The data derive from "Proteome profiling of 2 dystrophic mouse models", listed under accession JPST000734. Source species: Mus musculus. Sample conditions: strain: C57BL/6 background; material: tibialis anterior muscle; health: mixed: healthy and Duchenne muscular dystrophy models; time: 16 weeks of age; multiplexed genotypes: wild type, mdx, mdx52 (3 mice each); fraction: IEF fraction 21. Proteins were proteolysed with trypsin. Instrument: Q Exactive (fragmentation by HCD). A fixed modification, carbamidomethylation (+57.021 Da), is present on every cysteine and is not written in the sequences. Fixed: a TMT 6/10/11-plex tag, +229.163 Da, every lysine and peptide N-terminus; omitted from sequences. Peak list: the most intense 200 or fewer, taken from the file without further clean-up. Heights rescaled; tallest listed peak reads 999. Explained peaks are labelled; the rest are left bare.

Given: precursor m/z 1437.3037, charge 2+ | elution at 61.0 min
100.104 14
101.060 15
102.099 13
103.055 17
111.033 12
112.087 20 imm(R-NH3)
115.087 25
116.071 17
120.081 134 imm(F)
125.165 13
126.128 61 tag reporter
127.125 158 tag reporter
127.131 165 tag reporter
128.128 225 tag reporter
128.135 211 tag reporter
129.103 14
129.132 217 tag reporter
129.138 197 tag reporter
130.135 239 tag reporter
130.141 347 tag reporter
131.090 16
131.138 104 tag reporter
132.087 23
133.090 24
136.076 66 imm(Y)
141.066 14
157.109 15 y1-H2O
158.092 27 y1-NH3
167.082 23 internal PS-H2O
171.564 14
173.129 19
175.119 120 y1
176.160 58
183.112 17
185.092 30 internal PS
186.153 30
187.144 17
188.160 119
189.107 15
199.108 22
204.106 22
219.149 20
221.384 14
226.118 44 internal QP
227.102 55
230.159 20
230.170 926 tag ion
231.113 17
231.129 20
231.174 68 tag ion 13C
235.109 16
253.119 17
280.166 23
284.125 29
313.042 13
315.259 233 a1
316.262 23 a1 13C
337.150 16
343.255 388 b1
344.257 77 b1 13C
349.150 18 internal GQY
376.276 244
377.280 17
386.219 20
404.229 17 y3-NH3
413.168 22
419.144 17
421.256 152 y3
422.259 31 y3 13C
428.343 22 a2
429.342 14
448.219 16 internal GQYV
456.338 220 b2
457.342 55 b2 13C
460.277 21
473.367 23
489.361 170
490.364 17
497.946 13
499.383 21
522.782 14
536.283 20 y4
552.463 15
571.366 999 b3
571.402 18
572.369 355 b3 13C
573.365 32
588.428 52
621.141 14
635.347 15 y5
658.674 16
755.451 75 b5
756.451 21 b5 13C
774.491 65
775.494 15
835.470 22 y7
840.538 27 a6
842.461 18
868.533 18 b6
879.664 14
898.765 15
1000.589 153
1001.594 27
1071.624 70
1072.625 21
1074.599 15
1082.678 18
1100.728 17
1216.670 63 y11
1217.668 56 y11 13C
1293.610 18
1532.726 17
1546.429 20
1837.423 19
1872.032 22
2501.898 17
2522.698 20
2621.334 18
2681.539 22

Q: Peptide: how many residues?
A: Residue count: 24.

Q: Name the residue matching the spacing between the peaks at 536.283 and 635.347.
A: The two peaks differ by 99.064; this matches valine (V), residue mass 99.068.

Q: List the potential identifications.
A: LLDPSITLGQYVQPQGVTVVDFVR
Confidence: 0.99
Runners-up: none close

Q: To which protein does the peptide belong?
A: Elongation factor Ts, mitochondrial (Tsfm, Q9CZR8), residues 288 to 311.

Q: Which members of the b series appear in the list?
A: b1, b2, b3, b5 and b6.

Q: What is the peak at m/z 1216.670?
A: mz=1216.670; ion=y11; description=the last 11 residues (PQGVTVVDFVR), charge 1+